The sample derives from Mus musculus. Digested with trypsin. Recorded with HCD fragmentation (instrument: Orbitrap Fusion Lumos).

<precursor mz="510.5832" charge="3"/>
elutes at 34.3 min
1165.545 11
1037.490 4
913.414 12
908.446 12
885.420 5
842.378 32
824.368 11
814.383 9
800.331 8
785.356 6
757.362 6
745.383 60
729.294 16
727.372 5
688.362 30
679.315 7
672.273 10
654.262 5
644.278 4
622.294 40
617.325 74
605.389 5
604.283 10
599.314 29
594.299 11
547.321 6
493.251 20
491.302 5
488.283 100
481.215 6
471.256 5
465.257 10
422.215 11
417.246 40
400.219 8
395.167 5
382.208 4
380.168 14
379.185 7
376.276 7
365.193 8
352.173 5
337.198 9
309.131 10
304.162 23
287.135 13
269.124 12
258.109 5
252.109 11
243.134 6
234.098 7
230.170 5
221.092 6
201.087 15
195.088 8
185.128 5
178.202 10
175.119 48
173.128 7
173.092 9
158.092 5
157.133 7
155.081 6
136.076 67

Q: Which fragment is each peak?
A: y4 at 488.28, y5 at 617.33, imm(Y) at 136.08, y7 at 745.38, y1 at 175.12, b7 at 622.29, y3 at 417.25, b9 at 842.38, y6 at 688.36, y5-H2O at 599.31, y2 at 304.16, b6 at 493.25, AE internal at 201.09, y2-NH3 at 287.14, y8 at 908.45, b10 at 913.41, b5 at 422.22, y11 at 1165.55, a7 at 594.30, GGH internal at 252.11, b9-H2O at 824.37, GGHG internal at 309.13, b7-H2O at 604.28, a6 at 465.26, AE-CO internal at 173.09, a4 at 337.20, a9 at 814.38, y3-NH3 at 400.22, b4 at 365.19, GH internal at 195.09, AL-CO internal at 157.13, LE internal at 243.13, a8 at 757.36, b8 at 785.36, YG internal at 221.09, HGAE internal at 395.17, y4-NH3 at 471.26, y1-NH3 at 158.09, a10 at 885.42, y7-H2O at 727.37, AL internal at 185.13, GAE internal at 258.11, y9 at 1037.49

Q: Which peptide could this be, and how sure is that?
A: {"IGGHGAEYGAEALER": "99%"}

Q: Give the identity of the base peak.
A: Identity of m/z 488.283: y4 - the last 4 residues (ALER), charge 1+.